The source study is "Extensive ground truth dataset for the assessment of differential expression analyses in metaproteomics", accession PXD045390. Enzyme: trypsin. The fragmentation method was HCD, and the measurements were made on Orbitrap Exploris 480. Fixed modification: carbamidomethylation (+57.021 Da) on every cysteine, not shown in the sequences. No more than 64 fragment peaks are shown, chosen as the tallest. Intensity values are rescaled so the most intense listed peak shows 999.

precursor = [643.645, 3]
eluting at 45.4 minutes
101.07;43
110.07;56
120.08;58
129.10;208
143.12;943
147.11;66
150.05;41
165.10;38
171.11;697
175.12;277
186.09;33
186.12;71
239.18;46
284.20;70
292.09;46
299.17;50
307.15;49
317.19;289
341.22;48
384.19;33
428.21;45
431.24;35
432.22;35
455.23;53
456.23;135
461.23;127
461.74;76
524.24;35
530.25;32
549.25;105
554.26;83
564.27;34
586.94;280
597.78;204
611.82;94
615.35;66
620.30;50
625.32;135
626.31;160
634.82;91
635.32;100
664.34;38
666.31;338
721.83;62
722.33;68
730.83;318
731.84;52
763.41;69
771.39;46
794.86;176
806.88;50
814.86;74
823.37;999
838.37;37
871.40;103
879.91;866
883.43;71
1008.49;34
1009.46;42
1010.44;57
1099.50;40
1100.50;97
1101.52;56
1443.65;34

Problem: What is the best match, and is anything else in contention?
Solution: AVLGQEHSGEGRFEDAAR
Confidence: 99%

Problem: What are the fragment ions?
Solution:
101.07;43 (immonium Q)
110.07;56 (immonium H)
120.08;58 (immonium F)
129.10;208 (unknown)
143.12;943 (a2)
147.11;66 (unknown)
150.05;41 (unknown)
165.10;38 (unknown)
171.11;697 (b2)
175.12;277 (y1)
186.09;33 (internal GQ)
186.12;71 (unknown)
239.18;46 (unknown)
284.20;70 (b3)
292.09;46 (unknown)
299.17;50 (internal LGQ)
307.15;49 (unknown)
317.19;289 (y3)
341.22;48 (b4)
384.19;33 (unknown)
428.21;45 (internal LGQE)
431.24;35 (unknown)
432.22;35 (y4)
455.23;53 (unknown)
456.23;135 (unknown)
461.23;127 (y8^2)
461.74;76 (unknown)
524.24;35 (b11-H2O^2)
530.25;32 (unknown)
549.25;105 (y15^3)
554.26;83 (y10^2)
564.27;34 (unknown)
586.94;280 (y16^3)
597.78;204 (y11^2)
611.82;94 (unknown)
615.35;66 (unknown)
620.30;50 (unknown)
625.32;135 (unknown)
626.31;160 (unknown)
634.82;91 (unknown)
635.32;100 (unknown)
664.34;38 (unknown)
666.31;338 (y12^2)
721.83;62 (y13-H2O^2)
722.33;68 (y13-H2O^2+i)
730.83;318 (y13^2)
731.84;52 (unknown)
763.41;69 (unknown)
771.39;46 (unknown)
794.86;176 (y14^2)
806.88;50 (unknown)
814.86;74 (y15-NH3^2)
823.37;999 (y15^2)
838.37;37 (unknown)
871.40;103 (y16-NH3^2)
879.91;866 (y16^2)
883.43;71 (unknown)
1008.49;34 (b10)
1009.46;42 (unknown)
1010.44;57 (unknown)
1099.50;40 (unknown)
1100.50;97 (unknown)
1101.52;56 (unknown)
1443.65;34 (unknown)